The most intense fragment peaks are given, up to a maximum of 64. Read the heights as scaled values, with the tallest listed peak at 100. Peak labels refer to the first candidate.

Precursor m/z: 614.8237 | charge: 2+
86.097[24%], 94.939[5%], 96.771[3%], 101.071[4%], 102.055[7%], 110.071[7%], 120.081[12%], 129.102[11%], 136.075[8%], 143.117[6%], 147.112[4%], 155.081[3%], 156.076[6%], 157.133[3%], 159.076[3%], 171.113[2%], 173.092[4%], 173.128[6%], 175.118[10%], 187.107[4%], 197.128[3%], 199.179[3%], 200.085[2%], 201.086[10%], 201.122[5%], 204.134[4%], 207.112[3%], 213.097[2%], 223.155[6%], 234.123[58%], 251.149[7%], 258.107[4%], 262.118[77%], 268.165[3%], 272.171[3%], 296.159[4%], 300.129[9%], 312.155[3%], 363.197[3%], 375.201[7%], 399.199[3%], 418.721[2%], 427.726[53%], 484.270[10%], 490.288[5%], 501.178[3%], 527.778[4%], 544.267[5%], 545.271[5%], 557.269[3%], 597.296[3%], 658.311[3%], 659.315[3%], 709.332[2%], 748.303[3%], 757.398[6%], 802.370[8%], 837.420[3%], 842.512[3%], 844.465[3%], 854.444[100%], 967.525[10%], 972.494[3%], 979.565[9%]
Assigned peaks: immonium L/I (86.097); immonium H (110.071); immonium F (120.081); internal PG (155.081); internal IS-28 (173.128); y1 (175.118); internal IS (201.122); internal HI-28 (223.155); a2 (234.123); internal HI (251.149); b2 (262.118); internal IPG (268.165); y3 (363.197); b3 (375.201); y8-18^2+ (418.721); y8^2+ (427.726); y9^2+ (484.270); y7 (757.398); y8-17 (837.420); y8 (854.444); y9 (967.525)
Assignment: [Carbamidomethyl]-GFIPGSHISTR
Confidence: 50%
Other possibilities: none close
Precursor neutral mass: 1227.633 Da

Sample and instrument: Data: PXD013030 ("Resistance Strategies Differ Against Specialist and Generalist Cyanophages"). Conditions of this sample: organism: Synechococcus; treatment: cyanophage infection. The proteins were cleaved with trypsin. Instrument and fragmentation method: Q Exactive, HCD.